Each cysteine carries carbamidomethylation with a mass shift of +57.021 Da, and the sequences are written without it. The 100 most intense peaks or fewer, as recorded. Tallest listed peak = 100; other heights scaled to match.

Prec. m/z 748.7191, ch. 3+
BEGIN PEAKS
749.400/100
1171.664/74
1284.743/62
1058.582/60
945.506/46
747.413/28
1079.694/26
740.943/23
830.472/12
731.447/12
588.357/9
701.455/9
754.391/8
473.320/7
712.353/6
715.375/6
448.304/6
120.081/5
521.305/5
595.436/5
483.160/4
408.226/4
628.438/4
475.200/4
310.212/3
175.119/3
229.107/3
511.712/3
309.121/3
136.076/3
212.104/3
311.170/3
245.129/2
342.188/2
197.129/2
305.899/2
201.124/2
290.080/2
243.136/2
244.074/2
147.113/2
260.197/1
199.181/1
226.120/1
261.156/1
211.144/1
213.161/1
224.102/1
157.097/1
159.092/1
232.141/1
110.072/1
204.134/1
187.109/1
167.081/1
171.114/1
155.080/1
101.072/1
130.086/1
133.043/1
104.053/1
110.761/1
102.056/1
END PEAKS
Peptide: ECQTMNPVILLDEIDKLGR
Certainty: almost certain
PTMs: only the fixed ones; Monoisotopic mass: 2243.1290 Da; Error: +2.9 ppm; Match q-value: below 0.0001; Observed mass: 2243.135 Da
Fragment ions: {"101.072": "imm Q", "102.056": "a1", "104.053": "imm M", "133.043": "imm C(cam)", "171.114": "LG internal", "175.119": "y1", "197.129": "PV internal", "212.104": "NP internal", "213.161": "VI internal", "232.141": "y2", "243.136": "EI internal", "290.080": "b2", "310.212": "PVI internal", "311.170": "NPV internal", "473.320": "y4", "475.200": "QTMN internal", "740.943": "y13²⁺", "830.472": "y7", "945.506": "y8", "1058.582": "y9", "1171.664": "y10", "1284.743": "y11"}

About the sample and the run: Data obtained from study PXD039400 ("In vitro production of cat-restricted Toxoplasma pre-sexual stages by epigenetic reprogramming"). The study's record names Homo sapiens and Toxoplasma gondii RH. Sample details: strain: RH AP2XII-1 mAID / AP2XI-2 mAID; material: infected human foreskin fibroblast cells; genotype: AP2XII-1 and AP2XI-2 conditional double knockdown (auxin-inducible degron); treatment: indole-3-acetic acid (AP2 depletion); time: 48 h; medium: DMEM with 10% fetal bovine serum. Enzyme used for proteolysis: trypsin. Instrument: Q Exactive HF.